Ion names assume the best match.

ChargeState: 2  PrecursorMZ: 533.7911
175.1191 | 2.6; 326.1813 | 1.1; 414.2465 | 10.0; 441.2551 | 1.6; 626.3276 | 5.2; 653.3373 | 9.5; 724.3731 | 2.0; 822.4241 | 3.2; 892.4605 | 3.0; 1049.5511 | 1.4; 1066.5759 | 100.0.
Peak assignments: 175.1191 is y1; 326.1813 is y3-NH3; 414.2465 is y4; 441.2551 is b5; 626.3276 is y6; 653.3373 is b7; 724.3731 is b8; 822.4241 is y8-NH3; 892.4605 is b10; 1066.5759 is parent
Sequences that fit:
* GAVGRPDAPAR, probability 90%
Modifications: none
Chemical formula: C44H75N17O14
Calculated mass: 1065.5679 Da
Error: -0.3 ppm
Bonds covered: 4 of 10
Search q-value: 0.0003
Measured neutral mass: 1065.568 Da
Residues the ladder does not order: G1-R5, P6-D7, P9-A10

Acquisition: Species listed for the study: Spodoptera frugiperda and Trichoplusia ni. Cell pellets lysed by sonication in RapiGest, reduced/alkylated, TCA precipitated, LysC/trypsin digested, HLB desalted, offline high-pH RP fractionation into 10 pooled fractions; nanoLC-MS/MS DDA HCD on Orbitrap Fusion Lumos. Sample details: strain: High Five; material: cells; extract: tryptic peptides, high pH reversed-phase prefractionated; method: MaxQuant Andromeda peak list, HCD FTMS. The peptides come from proteins digested with trypsin. Fragments with a clear isotope pattern were recalculated as singly charged ions.